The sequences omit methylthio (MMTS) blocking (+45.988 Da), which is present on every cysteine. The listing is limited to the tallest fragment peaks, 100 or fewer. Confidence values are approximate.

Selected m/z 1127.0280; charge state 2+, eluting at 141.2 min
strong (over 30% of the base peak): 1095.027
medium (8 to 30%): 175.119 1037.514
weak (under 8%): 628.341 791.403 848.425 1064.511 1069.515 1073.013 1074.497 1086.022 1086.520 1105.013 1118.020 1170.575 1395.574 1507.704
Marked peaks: 175.119 is y1, 628.341 is y6, 791.403 is y7, 1095.027 is p-CH4SO++, 1118.020 is p-H2O++
Hits:
1. DLYANTVLSGGTTM(+15.99)YPGIADR with a sodium ion in place of a proton (+21.982 Da); the site is not settled, probability 0.20
2. DLYANTVLSGGTTM(+15.99)YPGLADR with a sodium ion in place of a proton (+21.982 Da); the site is not settled, probability 0.20
I/L variants: identical fragment masses.

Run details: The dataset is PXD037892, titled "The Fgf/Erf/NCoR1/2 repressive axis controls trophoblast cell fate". Sample organism: Mus musculus. Sample details: strain: TSGFP trophoblast stem cell line; material: trophoblast stem cells; genotype: Tbl1x-3xFlag overexpression; treatment: PD0325901; dose: 3 µM; extract: anti-FLAG co-immunoprecipitation of nuclear extract, on-bead digest; method: Orbitrap Fusion Lumos. Peptides were produced with trypsin as the protease. Fragmentation type: HCD.